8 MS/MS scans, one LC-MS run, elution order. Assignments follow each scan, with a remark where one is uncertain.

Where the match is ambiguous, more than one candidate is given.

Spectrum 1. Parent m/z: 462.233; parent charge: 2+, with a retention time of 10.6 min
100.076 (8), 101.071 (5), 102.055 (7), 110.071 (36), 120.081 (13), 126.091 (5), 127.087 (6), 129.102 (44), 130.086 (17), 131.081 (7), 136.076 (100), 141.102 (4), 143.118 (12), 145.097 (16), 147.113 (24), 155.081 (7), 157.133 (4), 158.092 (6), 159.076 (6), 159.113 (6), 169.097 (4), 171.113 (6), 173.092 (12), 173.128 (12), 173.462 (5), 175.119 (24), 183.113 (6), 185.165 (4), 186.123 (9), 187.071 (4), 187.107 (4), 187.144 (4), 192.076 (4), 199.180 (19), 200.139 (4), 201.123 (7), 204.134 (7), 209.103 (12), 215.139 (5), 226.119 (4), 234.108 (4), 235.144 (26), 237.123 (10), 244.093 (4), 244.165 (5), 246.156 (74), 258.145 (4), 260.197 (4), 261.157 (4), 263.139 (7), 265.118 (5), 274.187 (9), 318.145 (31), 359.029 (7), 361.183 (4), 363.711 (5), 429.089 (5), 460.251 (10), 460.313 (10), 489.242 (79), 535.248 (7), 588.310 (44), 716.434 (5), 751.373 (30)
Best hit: ATYVGADAR
Estimated probability: 99%
Share of listed intensity explained: 55%
Termini: one end was not made by the enzyme
Ions assigned: [(136.076, "Y immonium"), (489.242, "y5"), (246.156, "y2"), (588.310, "y6"), (318.145, "b3-H2O"), (751.373, "y7"), (235.144, "int YV-CO"), (175.119, "y1"), (145.097, "a2"), (173.092, "b2"), (237.123, "int TY-CO"), (155.081, "b2-H2O"), (263.139, "int YV"), (159.076, "int AD-CO"), (158.092, "y1-NH3"), (265.118, "int TY"), (361.183, "y3"), (244.093, "int GAD"), (187.071, "int AD")]

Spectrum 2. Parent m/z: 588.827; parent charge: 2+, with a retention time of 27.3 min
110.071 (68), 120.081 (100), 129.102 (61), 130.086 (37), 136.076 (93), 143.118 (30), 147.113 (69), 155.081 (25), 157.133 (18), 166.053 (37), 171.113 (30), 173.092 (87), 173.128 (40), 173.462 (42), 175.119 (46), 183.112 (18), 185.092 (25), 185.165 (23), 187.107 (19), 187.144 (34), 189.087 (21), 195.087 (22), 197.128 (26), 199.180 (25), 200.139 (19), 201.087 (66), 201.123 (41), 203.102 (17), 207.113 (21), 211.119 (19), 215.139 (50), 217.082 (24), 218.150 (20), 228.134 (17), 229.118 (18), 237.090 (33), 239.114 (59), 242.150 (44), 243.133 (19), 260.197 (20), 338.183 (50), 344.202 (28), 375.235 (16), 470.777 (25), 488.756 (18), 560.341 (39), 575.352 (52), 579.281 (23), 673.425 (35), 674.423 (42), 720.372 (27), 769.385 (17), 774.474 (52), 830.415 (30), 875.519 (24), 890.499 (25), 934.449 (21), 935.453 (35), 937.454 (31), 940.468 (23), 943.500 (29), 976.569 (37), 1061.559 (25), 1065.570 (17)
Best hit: IGNDTVSIVTR isolated at M+2
Estimated probability: 90%
Share of listed intensity explained: 12%
Ions assigned: [(575.352, "y5"), (175.119, "y1"), (674.423, "y6"), (143.118, "a2"), (171.113, "b2"), (890.499, "y8"), (1061.559, "y10"), (375.235, "y3")]

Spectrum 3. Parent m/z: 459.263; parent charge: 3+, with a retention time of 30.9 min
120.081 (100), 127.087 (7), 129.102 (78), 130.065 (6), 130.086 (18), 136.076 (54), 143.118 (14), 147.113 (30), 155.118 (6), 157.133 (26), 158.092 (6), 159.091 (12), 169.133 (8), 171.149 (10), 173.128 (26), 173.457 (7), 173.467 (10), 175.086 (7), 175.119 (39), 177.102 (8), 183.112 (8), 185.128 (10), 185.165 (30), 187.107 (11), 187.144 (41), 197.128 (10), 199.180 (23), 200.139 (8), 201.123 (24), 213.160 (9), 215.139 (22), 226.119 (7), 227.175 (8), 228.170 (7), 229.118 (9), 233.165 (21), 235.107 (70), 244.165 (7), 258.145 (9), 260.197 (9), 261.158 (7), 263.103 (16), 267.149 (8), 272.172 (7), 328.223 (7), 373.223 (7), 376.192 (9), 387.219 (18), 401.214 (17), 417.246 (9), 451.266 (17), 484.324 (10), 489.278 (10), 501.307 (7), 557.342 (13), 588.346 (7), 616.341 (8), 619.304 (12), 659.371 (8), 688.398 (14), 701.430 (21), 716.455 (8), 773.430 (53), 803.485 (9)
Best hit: not identified

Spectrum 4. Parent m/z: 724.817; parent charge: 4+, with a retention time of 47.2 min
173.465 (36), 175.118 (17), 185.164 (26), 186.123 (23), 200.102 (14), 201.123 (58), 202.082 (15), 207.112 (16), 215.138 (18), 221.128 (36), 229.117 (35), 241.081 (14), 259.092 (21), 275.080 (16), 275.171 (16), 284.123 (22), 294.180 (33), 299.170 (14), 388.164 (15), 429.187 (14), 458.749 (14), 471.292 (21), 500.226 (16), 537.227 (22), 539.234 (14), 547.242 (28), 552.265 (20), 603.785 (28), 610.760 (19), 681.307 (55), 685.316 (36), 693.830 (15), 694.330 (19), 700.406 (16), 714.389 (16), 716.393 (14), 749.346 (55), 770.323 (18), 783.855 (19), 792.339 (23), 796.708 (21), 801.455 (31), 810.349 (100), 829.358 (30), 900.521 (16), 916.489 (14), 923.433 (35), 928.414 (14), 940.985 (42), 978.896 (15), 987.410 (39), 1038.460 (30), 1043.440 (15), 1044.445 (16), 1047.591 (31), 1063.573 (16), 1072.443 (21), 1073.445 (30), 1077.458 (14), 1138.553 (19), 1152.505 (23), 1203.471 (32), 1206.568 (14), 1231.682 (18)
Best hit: no reliable match

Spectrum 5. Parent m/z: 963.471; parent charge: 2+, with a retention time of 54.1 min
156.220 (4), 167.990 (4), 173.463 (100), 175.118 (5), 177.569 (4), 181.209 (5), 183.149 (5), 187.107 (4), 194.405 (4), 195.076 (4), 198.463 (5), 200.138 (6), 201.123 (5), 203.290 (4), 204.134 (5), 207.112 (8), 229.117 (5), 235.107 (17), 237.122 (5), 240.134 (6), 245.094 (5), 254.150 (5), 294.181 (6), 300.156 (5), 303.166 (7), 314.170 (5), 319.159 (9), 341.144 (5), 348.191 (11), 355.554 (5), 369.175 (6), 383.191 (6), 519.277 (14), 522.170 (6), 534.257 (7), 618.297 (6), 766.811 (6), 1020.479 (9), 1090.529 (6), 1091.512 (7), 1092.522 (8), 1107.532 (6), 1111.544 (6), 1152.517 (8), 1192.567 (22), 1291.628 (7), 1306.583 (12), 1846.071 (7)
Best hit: no confident match

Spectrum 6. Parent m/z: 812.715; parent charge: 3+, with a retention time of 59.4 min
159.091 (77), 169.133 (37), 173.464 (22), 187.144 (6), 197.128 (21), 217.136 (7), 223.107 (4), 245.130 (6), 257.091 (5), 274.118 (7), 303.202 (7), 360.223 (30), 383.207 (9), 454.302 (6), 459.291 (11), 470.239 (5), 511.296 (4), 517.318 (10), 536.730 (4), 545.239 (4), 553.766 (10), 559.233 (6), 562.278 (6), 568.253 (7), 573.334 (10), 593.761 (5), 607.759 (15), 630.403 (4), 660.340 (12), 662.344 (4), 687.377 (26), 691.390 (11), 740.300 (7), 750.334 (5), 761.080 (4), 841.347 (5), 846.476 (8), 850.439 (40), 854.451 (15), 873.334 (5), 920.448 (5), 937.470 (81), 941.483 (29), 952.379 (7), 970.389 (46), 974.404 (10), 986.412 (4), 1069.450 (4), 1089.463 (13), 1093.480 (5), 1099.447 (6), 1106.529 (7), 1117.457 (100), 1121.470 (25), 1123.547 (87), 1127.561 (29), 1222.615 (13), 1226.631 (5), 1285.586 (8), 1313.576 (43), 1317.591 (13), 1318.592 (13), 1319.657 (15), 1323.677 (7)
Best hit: MLGEHGDTEFPVWSYNNVGGVK
Estimated probability: 99%
Share of listed intensity explained: 74%
Termini: one end was not made by the enzyme
Ions assigned: [(1117.457, "b10"), (1123.547, "y10"), (937.470, "y9"), (159.091, "W immonium"), (970.389, "b9"), (1313.576, "b12"), (850.439, "y8"), (169.133, "int PV-CO"), (360.223, "y4"), (687.377, "y7"), (197.128, "int PV"), (607.759, "b11++"), (1222.615, "y11"), (1089.463, "a10"), (660.340, "y12++"), (459.291, "y5"), (553.766, "y10-NH3++"), (573.334, "y6"), (383.207, "int PVW"), (1285.586, "a12"), (952.379, "b9-H2O"), (274.118, "int WS"), (217.136, "a2"), (568.253, "b5"), (740.300, "b7"), (1106.529, "y10-NH3"), (303.202, "y3"), (559.233, "b10++"), (562.278, "y10++"), (1099.447, "b10-H2O"), (245.130, "b2"), (841.347, "b8"), (750.334, "b13++"), (920.448, "y9-NH3"), (470.239, "int PVWS")]

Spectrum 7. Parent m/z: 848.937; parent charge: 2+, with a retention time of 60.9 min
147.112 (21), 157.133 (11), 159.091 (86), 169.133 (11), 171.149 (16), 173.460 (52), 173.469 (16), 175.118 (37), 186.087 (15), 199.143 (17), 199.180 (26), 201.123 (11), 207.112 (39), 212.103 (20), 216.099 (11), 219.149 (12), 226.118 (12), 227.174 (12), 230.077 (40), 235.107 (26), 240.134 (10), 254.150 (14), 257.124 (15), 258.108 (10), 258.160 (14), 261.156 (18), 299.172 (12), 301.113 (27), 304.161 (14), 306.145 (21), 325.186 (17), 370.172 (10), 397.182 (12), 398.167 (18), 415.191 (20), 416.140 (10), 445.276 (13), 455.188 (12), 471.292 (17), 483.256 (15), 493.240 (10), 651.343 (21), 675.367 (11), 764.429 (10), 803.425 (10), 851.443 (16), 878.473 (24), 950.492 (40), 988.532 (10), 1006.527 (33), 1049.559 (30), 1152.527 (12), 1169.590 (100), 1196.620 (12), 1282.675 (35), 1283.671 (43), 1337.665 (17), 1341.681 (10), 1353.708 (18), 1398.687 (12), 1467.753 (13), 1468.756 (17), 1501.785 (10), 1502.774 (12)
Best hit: no reliable match

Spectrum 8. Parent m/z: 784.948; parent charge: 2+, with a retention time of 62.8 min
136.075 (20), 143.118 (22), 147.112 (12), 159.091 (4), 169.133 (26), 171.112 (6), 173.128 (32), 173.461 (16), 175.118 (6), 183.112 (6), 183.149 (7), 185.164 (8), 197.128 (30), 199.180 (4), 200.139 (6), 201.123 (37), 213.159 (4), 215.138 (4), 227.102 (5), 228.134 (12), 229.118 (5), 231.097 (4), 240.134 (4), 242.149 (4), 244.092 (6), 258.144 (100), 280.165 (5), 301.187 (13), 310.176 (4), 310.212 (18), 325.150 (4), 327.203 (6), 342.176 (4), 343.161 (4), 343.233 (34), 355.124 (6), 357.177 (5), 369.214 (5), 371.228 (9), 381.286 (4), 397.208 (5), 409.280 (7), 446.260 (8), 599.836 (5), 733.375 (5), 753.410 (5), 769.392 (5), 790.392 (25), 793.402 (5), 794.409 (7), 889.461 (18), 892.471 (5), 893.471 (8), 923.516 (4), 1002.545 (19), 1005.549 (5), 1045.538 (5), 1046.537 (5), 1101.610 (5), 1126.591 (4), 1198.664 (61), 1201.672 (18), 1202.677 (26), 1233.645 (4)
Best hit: SLGIPVIVGATDAVEK
Estimated probability: 99%
Share of listed intensity explained: 67%
Termini: one end was not made by the enzyme
Ions assigned: [(258.144, "b3"), (1198.664, "y12"), (201.123, "b2"), (343.233, "a4"), (173.128, "a2"), (197.128, "int PV"), (169.133, "int PV-CO"), (790.392, "y8"), (143.118, "int LG-CO"), (1002.545, "y10"), (310.212, "int IPV"), (889.461, "y9"), (228.134, "int VGA"), (147.112, "y1"), (371.228, "b4"), (446.260, "y4"), (185.164, "int VI-CO"), (409.280, "int PVIV"), (183.112, "b2-H2O"), (171.112, "int LG"), (599.836, "y12++"), (229.118, "int VE"), (1101.610, "y11"), (733.375, "y7"), (240.134, "b3-H2O"), (213.159, "int VI")]

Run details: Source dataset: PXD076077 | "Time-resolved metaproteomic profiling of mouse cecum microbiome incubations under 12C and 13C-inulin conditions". The peptides result from digestion with trypsin. Mass spectrometer Orbitrap Fusion, fragmentation HCD.